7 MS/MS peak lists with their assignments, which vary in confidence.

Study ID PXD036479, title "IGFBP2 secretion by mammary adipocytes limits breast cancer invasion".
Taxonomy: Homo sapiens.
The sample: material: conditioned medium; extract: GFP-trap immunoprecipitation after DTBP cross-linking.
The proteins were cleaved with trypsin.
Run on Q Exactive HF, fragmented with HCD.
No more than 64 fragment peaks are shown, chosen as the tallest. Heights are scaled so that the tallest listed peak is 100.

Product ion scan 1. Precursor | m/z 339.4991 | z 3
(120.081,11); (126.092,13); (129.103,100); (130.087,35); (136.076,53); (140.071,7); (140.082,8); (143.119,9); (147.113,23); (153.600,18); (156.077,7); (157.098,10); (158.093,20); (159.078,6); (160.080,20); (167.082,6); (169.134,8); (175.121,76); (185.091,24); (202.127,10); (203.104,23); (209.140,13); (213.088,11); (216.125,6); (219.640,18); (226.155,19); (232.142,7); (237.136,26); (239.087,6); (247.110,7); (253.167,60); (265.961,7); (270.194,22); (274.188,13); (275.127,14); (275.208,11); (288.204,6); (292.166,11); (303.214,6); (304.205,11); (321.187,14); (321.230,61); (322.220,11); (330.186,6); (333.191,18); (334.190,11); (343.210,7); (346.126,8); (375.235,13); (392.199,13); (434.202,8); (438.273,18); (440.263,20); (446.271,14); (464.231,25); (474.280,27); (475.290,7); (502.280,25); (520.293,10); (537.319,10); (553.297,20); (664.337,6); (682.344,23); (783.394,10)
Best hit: MTTEDYKK selected as M+1 (very strong)
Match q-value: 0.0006
Organism: Homo sapiens
Identified fragments:
(120.081,11) ?; (126.092,13) ?; (129.103,100) y1-H2O; (130.087,35) y1-NH3; (136.076,53) Imm-Y; (140.071,7) ?; (140.082,8) ?; (143.119,9) ?; (147.113,23) y1; (153.600,18) ?; (156.077,7) ?; (157.098,10) ?; (158.093,20) ?; (159.078,6) ?; (160.080,20) ?; (167.082,6) ?; (169.134,8) ?; (175.121,76) ?; (185.091,24) ?; (202.127,10) ?; (203.104,23) ?; (209.140,13) ?; (213.088,11) ?; (216.125,6) ?; (219.640,18) y3²⁺; (226.155,19) ?; (232.142,7) ?; (237.136,26) ?; (239.087,6) ?; (247.110,7) ?; (253.167,60) ?; (265.961,7) ?; (270.194,22) ?; (274.188,13) ?; (275.127,14) ?; (275.208,11) y2; (288.204,6) ?; (292.166,11) ?; (303.214,6) ?; (304.205,11) ?; (321.187,14) ?; (321.230,61) ?; (322.220,11) ?; (330.186,6) ?; (333.191,18) ?; (334.190,11) ?; (343.210,7) ?; (346.126,8) int TED; (375.235,13) ?; (392.199,13) y6²⁺; (434.202,8) ?; (438.273,18) y3; (440.263,20) ?; (446.271,14) ?; (464.231,25) ?; (474.280,27) ?; (475.290,7) ?; (502.280,25) ?; (520.293,10) ?; (537.319,10) ?; (553.297,20) y4; (664.337,6) y5-H2O; (682.344,23) y5; (783.394,10) y6

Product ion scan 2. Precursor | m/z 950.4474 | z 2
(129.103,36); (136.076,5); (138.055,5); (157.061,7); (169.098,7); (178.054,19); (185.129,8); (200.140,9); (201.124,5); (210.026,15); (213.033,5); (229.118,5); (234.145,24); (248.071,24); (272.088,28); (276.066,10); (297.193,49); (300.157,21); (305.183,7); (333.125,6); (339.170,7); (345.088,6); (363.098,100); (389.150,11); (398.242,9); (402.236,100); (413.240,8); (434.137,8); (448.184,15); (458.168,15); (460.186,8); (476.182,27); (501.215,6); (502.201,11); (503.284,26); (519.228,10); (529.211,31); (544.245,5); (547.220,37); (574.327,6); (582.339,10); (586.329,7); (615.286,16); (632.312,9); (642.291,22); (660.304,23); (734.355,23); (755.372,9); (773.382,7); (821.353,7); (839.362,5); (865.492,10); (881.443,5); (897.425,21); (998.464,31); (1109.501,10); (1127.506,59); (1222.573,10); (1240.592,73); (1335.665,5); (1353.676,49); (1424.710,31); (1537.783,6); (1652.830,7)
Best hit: SC(+57.02)DLALLETYC(+57.02)ATPAKS (very strong)
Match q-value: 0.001
Organism: Homo sapiens
Identified fragments:
(129.103,36) ?; (136.076,5) Imm-Y; (138.055,5) ?; (157.061,7) ?; (169.098,7) int PA; (178.054,19) ?; (185.129,8) int LA; (200.140,9) int AK; (201.124,5) int DL-CO; (210.026,15) ?; (213.033,5) ?; (229.118,5) int DL; (234.145,24) y2; (248.071,24) b2; (272.088,28) ?; (276.066,10) int C(+57.02)D; (297.193,49) int PAK; (300.157,21) int DLA; (305.183,7) y3; (333.125,6) int C(+57.02)AT; (339.170,7) ?; (345.088,6) b3-H2O; (363.098,100) b3; (389.150,11) int C(+57.02)DL; (398.242,9) int TPAK; (402.236,100) y4; (413.240,8) int DLAL; (434.137,8) ?; (448.184,15) a4; (458.168,15) b4-H2O; (460.186,8) int C(+57.02)DLA; (476.182,27) b4; (501.215,6) ?; (502.201,11) ?; (503.284,26) y5; (519.228,10) a5; (529.211,31) b5-H2O; (544.245,5) ?; (547.220,37) b5; (574.327,6) y6; (582.339,10) ?; (586.329,7) ?; (615.286,16) ?; (632.312,9) a6; (642.291,22) b6-H2O; (660.304,23) b6; (734.355,23) y7; (755.372,9) b7-H2O; (773.382,7) b7; (821.353,7) ?; (839.362,5) ?; (865.492,10) ?; (881.443,5) ?; (897.425,21) y8; (998.464,31) y9; (1109.501,10) y10-H2O; (1127.506,59) y10; (1222.573,10) y11-H2O; (1240.592,73) y11; (1335.665,5) y12-H2O; (1353.676,49) y12; (1424.710,31) y13; (1537.783,6) ?; (1652.830,7) y15

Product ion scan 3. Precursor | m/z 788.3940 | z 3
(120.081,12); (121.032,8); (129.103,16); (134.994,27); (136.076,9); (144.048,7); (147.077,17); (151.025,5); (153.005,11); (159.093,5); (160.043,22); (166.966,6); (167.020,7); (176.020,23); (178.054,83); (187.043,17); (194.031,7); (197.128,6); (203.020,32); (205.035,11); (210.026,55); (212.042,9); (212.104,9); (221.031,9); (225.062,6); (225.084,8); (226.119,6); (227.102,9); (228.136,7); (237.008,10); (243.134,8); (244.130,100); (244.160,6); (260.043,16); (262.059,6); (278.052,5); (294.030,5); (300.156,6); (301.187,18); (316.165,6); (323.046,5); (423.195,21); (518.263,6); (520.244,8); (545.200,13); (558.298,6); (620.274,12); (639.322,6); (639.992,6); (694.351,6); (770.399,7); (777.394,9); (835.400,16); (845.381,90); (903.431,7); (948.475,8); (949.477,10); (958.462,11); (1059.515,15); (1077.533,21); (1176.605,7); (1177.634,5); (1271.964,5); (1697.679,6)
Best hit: KDEFPFALEVQTLPQTCDGPK (very strong)
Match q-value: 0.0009
Organism: Bos taurus
Identified fragments:
(120.081,12) Imm-F; (121.032,8) ?; (129.103,16) y1-H2O; (134.994,27) ?; (136.076,9) ?; (144.048,7) ?; (147.077,17) ?; (151.025,5) ?; (153.005,11) ?; (159.093,5) ?; (160.043,22) ?; (166.966,6) ?; (167.020,7) ?; (176.020,23) ?; (178.054,83) ?; (187.043,17) ?; (194.031,7) ?; (197.128,6) ?; (203.020,32) ?; (205.035,11) ?; (210.026,55) ?; (212.042,9) ?; (212.104,9) ?; (221.031,9) ?; (225.062,6) ?; (225.084,8) ?; (226.119,6) b2-H2O; (227.102,9) b2-NH3; (228.136,7) ?; (237.008,10) ?; (243.134,8) ?; (244.130,100) b2; (244.160,6) ?; (260.043,16) ?; (262.059,6) ?; (278.052,5) ?; (294.030,5) ?; (300.156,6) ?; (301.187,18) y3; (316.165,6) int PFA; (323.046,5) ?; (423.195,21) y8²⁺; (518.263,6) ?; (520.244,8) b4; (545.200,13) int PQTCD; (558.298,6) int PFALE; (620.274,12) y6; (639.322,6) ?; (639.992,6) ?; (694.351,6) b12-H2O²⁺; (770.399,7) ?; (777.394,9) ?; (835.400,16) b7; (845.381,90) y8; (903.431,7) ?; (948.475,8) b8; (949.477,10) b8 M+1; (958.462,11) y9; (1059.515,15) y10; (1077.533,21) b9; (1176.605,7) b10; (1177.634,5) ?; (1271.964,5) ?; (1697.679,6) ?

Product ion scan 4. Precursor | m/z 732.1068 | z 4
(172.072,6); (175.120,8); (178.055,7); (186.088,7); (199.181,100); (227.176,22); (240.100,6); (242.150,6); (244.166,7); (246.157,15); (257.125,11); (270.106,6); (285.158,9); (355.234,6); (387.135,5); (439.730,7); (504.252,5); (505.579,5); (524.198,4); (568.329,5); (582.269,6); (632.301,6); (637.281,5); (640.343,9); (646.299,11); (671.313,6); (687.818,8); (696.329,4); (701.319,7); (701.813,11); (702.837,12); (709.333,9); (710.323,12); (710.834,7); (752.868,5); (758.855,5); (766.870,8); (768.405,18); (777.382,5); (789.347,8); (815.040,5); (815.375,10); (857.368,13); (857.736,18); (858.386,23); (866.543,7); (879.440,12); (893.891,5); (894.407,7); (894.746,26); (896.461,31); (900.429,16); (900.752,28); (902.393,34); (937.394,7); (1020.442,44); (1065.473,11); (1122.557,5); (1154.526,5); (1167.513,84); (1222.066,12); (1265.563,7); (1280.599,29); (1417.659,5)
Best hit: LIQGAPTIRGDPEC(+57.02)HLFYN(-17.03)EQQEAR (very weak) or LIQGAPTIRGDPEC(+57.02)HLFYNEQ(-17.03)QEAR (very weak) or LIQGAPTIRGDPEC(+57.02)HLFYNEQQ(-17.03)EAR (very weak)
Identified fragments for the leading candidate:
(172.072,6) ?; (175.120,8) y1; (178.055,7) ?; (186.088,7) int QG; (199.181,100) a2; (227.176,22) b2; (240.100,6) ?; (242.150,6) int IQ; (244.166,7) ?; (246.157,15) y2; (257.125,11) int QQ; (270.106,6) ?; (285.158,9) ?; (355.234,6) b3; (387.135,5) int PEC(+57.02); (439.730,7) ?; (504.252,5) ?; (505.579,5) ?; (524.198,4) int PEC(+57.02)H; (568.329,5) ?; (582.269,6) ?; (632.301,6) ?; (637.281,5) int PEC(+57.02)HL; (640.343,9) int PTIRGD; (646.299,11) ?; (671.313,6) ?; (687.818,8) ?; (696.329,4) ?; (701.319,7) ?; (701.813,11) ?; (702.837,12) ?; (709.333,9) y11²⁺; (710.323,12) ?; (710.834,7) ?; (752.868,5) ?; (758.855,5) ?; (766.870,8) ?; (768.405,18) ?; (777.382,5) ?; (789.347,8) y12²⁺; (815.040,5) y20³⁺; (815.375,10) y20³⁺ M+1; (857.368,13) y7; (857.736,18) y22³⁺; (858.386,23) ?; (866.543,7) ?; (879.440,12) ?; (893.891,5) y14-NH3²⁺; (894.407,7) ?; (894.746,26) ?; (896.461,31) ?; (900.429,16) y23³⁺; (900.752,28) ?; (902.393,34) y14²⁺; (937.394,7) ?; (1020.442,44) y8; (1065.473,11) ?; (1122.557,5) ?; (1154.526,5) ?; (1167.513,84) y9; (1222.066,12) y20²⁺; (1265.563,7) ?; (1280.599,29) y10; (1417.659,5) y11

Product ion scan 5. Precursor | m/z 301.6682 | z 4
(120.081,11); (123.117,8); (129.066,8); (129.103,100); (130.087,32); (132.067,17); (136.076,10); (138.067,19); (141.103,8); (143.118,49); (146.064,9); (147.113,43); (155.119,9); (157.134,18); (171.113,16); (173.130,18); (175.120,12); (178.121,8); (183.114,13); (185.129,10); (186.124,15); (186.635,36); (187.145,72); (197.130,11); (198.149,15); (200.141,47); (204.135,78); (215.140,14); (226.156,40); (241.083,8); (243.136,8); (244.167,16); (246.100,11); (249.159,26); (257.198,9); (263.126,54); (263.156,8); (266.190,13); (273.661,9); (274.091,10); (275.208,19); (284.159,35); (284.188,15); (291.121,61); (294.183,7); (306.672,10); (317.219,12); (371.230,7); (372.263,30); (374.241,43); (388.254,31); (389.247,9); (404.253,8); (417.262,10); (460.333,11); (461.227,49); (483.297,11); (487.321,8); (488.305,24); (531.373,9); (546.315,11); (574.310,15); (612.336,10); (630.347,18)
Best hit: HH(+15.99)LGLEEPKK (weak) or H(+15.99)HLGLEEPKK (very weak)
Identified fragments for the leading candidate:
(120.081,11) ?; (123.117,8) ?; (129.066,8) ?; (129.103,100) y1-H2O; (130.087,32) y1-NH3; (132.067,17) ?; (136.076,10) ?; (138.067,19) ?; (141.103,8) ?; (143.118,49) ?; (146.064,9) b2²⁺; (147.113,43) y1; (155.119,9) ?; (157.134,18) ?; (171.113,16) ?; (173.130,18) ?; (175.120,12) ?; (178.121,8) y3-NH3²⁺; (183.114,13) ?; (185.129,10) ?; (186.124,15) ?; (186.635,36) y3²⁺; (187.145,72) ?; (197.130,11) ?; (198.149,15) ?; (200.141,47) ?; (204.135,78) ?; (215.140,14) ?; (226.156,40) ?; (241.083,8) ?; (243.136,8) ?; (244.167,16) ?; (246.100,11) ?; (249.159,26) ?; (257.198,9) y2-H2O; (263.126,54) a2; (263.156,8) ?; (266.190,13) ?; (273.661,9) ?; (274.091,10) ?; (275.208,19) y2; (284.159,35) ?; (284.188,15) ?; (291.121,61) b2; (294.183,7) ?; (306.672,10) y5-H2O²⁺; (317.219,12) ?; (371.230,7) ?; (372.263,30) y3; (374.241,43) ?; (388.254,31) ?; (389.247,9) ?; (404.253,8) ?; (417.262,10) ?; (460.333,11) ?; (461.227,49) b4; (483.297,11) y4-H2O; (487.321,8) ?; (488.305,24) ?; (531.373,9) ?; (546.315,11) a5; (574.310,15) b5; (612.336,10) y5-H2O; (630.347,18) y5

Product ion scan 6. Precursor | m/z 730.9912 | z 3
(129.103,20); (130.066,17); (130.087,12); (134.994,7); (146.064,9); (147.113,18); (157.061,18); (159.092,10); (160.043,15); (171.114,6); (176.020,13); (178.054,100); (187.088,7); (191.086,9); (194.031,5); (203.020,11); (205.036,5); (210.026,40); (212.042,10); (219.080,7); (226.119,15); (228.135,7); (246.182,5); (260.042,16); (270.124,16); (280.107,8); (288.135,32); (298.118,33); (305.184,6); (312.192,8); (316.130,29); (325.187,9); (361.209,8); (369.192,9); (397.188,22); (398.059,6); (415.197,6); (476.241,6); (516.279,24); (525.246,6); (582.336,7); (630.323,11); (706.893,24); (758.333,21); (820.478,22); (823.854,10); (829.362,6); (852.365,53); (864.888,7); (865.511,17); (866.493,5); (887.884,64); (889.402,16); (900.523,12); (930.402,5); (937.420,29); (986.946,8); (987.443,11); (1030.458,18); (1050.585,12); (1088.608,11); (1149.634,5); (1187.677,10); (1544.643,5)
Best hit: MSLN(-17.03)GQRGEC(+57.02)WC(+57.02)VNPNTGK (very weak) or MSLNGQ(-17.03)RGEC(+57.02)WC(+57.02)VNPNTGK (very weak)
Identified fragments for the leading candidate:
(129.103,20) y1-H2O; (130.066,17) ?; (130.087,12) y1-NH3; (134.994,7) ?; (146.064,9) ?; (147.113,18) y1; (157.061,18) ?; (159.092,10) Imm-W; (160.043,15) ?; (171.114,6) ?; (176.020,13) ?; (178.054,100) ?; (187.088,7) ?; (191.086,9) a2; (194.031,5) ?; (203.020,11) ?; (205.036,5) ?; (210.026,40) ?; (212.042,10) ?; (219.080,7) b2; (226.119,15) ?; (228.135,7) ?; (246.182,5) ?; (260.042,16) ?; (270.124,16) ?; (280.107,8) ?; (288.135,32) ?; (298.118,33) ?; (305.184,6) y3; (312.192,8) ?; (316.130,29) ?; (325.187,9) ?; (361.209,8) ?; (369.192,9) ?; (397.188,22) ?; (398.059,6) ?; (415.197,6) ?; (476.241,6) ?; (516.279,24) y5; (525.246,6) ?; (582.336,7) ?; (630.323,11) y6; (706.893,24) ?; (758.333,21) ?; (820.478,22) ?; (823.854,10) ?; (829.362,6) ?; (852.365,53) ?; (864.888,7) ?; (865.511,17) ?; (866.493,5) ?; (887.884,64) ?; (889.402,16) ?; (900.523,12) ?; (930.402,5) y16²⁺; (937.420,29) ?; (986.946,8) y17²⁺; (987.443,11) y17²⁺ M+1; (1030.458,18) y18²⁺; (1050.585,12) ?; (1088.608,11) ?; (1149.634,5) ?; (1187.677,10) ?; (1544.643,5) ?

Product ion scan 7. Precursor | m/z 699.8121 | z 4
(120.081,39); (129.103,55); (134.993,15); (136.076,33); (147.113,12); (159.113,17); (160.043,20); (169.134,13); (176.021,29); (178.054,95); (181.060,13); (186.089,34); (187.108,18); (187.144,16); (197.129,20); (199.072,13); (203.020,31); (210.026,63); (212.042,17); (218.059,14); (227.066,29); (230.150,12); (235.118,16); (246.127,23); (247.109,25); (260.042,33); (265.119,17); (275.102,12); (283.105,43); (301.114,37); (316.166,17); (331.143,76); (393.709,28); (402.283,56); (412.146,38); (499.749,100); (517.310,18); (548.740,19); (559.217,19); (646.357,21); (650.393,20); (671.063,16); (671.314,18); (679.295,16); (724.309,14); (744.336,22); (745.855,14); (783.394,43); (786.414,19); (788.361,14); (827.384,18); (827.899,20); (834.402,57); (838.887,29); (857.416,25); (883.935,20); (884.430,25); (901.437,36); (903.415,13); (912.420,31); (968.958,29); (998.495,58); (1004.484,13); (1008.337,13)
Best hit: QDGQFSVLFTKC(+57.02)DSSPDS(+79.97)AEDVRK (very strong)
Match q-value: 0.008
Organism: Bos taurus
Identified fragments:
(120.081,39) Imm-F; (129.103,55) y1-H2O; (134.993,15) ?; (136.076,33) ?; (147.113,12) y1; (159.113,17) int SV-CO; (160.043,20) ?; (169.134,13) ?; (176.021,29) ?; (178.054,95) ?; (181.060,13) ?; (186.089,34) int GQ; (187.108,18) int SV; (187.144,16) ?; (197.129,20) ?; (199.072,13) ?; (203.020,31) ?; (210.026,63) ?; (212.042,17) ?; (218.059,14) ?; (227.066,29) b2-NH3; (230.150,12) int TK; (235.118,16) ?; (246.127,23) ?; (247.109,25) ?; (260.042,33) ?; (265.119,17) ?; (275.102,12) ?; (283.105,43) b3-H2O; (301.114,37) b3; (316.166,17) ?; (331.143,76) ?; (393.709,28) y7-H3PO4²⁺; (402.283,56) y3; (412.146,38) b4-NH3; (499.749,100) y9-H3PO4²⁺; (517.310,18) y4; (548.740,19) y9²⁺; (559.217,19) b5-NH3; (646.357,21) y5; (650.393,20) ?; (671.063,16) ?; (671.314,18) ?; (679.295,16) ?; (724.309,14) y13-H3PO4²⁺; (744.336,22) b7-H2O; (745.855,14) ?; (783.394,43) ?; (786.414,19) y7-H3PO4; (788.361,14) y14-H3PO4²⁺; (827.384,18) ?; (827.899,20) ?; (834.402,57) ?; (838.887,29) y15-H3PO4²⁺; (857.416,25) b8-H2O; (883.935,20) ?; (884.430,25) ?; (901.437,36) y8-H3PO4; (903.415,13) ?; (912.420,31) y16-H3PO4²⁺; (968.958,29) y17-H3PO4²⁺; (998.495,58) y9-H3PO4; (1004.484,13) b9-H2O; (1008.337,13) ?